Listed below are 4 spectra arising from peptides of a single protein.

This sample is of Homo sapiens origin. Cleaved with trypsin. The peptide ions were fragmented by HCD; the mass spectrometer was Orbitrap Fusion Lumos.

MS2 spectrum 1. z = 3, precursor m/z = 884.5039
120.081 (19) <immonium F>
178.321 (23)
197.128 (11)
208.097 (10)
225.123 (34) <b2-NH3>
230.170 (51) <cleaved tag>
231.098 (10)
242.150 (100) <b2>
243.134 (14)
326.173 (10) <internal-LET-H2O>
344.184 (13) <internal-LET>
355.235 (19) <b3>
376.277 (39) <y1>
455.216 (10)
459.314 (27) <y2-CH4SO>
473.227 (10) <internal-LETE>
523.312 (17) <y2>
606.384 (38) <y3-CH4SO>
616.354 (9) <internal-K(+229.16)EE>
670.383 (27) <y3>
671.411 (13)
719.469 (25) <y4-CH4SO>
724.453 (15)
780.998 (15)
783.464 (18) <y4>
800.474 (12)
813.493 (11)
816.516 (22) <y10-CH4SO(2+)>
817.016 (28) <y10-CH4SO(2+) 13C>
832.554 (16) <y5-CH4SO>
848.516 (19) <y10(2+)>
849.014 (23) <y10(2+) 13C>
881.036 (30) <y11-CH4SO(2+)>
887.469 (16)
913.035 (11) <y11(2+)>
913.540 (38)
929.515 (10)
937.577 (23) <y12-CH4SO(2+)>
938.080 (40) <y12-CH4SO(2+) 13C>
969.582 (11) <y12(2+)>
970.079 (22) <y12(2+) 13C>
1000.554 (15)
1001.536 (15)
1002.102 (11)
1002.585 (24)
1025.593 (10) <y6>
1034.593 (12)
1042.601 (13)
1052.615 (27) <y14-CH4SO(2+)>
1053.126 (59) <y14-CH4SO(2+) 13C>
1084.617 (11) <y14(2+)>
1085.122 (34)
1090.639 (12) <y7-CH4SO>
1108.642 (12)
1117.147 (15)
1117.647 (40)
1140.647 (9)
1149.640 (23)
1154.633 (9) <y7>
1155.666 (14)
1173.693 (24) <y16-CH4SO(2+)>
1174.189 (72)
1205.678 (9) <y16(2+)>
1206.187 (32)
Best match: LQLETEIEALK(+229.16)EELLFM(+15.99)K(+229.16)
Probability correct: 0.99
Competing matches: none found

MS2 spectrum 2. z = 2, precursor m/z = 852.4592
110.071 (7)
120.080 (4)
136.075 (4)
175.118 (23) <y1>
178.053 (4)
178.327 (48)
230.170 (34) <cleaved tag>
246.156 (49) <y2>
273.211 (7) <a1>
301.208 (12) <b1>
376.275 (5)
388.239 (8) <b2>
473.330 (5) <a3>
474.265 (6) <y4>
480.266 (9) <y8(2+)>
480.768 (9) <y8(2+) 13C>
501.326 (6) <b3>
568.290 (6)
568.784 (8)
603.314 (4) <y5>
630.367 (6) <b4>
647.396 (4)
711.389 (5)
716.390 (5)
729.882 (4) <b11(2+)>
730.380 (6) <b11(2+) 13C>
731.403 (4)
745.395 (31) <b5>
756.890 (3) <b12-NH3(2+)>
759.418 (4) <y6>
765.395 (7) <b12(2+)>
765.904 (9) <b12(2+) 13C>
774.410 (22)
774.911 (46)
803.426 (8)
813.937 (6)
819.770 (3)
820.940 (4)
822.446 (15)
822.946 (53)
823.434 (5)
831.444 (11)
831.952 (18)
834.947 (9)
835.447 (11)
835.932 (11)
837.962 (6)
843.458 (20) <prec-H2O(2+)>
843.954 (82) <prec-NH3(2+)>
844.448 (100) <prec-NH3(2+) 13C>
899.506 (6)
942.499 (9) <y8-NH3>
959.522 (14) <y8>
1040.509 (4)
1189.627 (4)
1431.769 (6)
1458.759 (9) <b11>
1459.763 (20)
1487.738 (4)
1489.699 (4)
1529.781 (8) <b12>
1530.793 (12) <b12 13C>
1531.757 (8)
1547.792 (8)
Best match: (+229.16)-ASLEN(+0.98)SLREVEAR
Probability correct: 0.99
Competing matches: none found

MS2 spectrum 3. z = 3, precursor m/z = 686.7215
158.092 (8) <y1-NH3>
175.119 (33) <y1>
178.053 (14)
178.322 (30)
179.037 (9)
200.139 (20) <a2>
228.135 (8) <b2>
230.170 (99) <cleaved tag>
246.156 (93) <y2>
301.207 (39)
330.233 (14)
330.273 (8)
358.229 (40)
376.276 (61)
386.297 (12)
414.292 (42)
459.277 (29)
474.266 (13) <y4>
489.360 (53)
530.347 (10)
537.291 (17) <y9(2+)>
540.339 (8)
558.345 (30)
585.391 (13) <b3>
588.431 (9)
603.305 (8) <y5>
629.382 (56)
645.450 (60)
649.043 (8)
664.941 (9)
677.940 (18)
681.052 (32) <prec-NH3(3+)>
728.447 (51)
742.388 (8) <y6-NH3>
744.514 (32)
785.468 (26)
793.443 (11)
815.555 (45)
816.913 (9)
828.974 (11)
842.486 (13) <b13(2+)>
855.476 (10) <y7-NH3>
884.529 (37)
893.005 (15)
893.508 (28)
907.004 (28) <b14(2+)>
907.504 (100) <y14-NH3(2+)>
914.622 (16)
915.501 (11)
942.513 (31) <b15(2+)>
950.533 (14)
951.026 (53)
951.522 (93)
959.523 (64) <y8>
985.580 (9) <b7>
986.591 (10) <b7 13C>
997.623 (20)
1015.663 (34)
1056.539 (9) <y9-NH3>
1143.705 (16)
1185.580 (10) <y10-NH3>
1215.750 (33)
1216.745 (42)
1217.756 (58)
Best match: NLK(+229.16)ASLENSLREVEAR
Probability correct: 0.99
Competing matches: none found

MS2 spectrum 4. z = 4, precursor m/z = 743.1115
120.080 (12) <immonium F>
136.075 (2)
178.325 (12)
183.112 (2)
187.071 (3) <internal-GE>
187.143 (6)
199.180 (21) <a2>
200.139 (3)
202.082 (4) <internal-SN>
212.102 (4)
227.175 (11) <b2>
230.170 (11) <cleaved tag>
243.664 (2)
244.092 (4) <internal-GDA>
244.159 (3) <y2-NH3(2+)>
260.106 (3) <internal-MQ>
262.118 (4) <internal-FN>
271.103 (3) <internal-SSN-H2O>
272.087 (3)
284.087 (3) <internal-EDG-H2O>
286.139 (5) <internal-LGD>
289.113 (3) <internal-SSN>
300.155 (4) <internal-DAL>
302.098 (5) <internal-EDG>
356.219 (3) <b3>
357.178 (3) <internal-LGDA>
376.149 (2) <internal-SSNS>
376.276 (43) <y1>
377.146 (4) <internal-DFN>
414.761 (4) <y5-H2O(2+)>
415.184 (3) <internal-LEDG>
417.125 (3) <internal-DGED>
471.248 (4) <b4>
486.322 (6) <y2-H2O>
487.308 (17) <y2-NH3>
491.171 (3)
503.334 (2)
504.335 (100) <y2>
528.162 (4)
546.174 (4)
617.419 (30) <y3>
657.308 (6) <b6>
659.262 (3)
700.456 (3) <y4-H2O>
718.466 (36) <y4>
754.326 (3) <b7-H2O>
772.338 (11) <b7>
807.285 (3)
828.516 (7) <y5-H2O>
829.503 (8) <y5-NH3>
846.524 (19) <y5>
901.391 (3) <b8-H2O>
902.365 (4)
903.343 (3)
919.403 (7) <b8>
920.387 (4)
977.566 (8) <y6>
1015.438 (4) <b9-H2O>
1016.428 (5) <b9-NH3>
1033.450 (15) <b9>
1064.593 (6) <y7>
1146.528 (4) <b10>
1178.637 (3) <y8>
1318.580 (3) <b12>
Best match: LLEDGEDFNLGDALDSSNSMQTIQK(+229.16)
Probability correct: 0.99
Competing matches: none found

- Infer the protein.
  Keratin, type I cytoskeletal 18 (KRT18, P05783).

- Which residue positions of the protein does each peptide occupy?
  LQLETEIEALKEELLFMK (197-214), NLKASLENSLREVEAR (315-330), ASLENSLREVEAR (318-330), LLEDGEDFNLGDALDSSNSMQTIQK (383-407).

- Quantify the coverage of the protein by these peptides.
  14%, that is 59 of 430 residues.